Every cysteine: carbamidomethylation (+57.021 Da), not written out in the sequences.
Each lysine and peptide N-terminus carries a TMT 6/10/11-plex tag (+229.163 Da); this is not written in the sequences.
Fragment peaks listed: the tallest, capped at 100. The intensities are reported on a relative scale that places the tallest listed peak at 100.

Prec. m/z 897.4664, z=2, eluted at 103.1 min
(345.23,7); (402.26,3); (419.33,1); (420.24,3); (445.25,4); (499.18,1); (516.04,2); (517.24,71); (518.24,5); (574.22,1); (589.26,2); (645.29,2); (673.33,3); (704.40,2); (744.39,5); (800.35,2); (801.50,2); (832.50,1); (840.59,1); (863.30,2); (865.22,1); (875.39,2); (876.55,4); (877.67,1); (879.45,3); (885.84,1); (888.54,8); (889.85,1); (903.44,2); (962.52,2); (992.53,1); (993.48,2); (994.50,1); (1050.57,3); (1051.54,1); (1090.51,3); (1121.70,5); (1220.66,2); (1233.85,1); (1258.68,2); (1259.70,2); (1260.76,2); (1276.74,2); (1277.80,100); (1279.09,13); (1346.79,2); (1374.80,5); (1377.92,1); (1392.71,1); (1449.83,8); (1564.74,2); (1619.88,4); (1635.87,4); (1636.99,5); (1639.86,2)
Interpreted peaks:
  704.40 y6
  1050.57 y9
  1121.70 y10
  1277.80 y12
  1449.83 y14
  345.23 b1
  402.26 b2
  517.24 b3
  673.33 b5
  744.39 b6
  962.52 b8
  1090.51 b9
  1619.88 b14
  1374.80 y13-18
  1258.68 b11-18
  888.54 parent-18^2
  1051.54 y9 isotope
Interpretation: DGN[Deamidated]GVAFAQSVTIER (confidence 0.98)
Precursor error: +1.3 ppm

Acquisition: Derived from Paratrimastix pyriformis. Proteolysis: trypsin. Which instrument and fragmentation? Orbitrap Fusion and CID. Fragment tolerance: 0.5 m/z.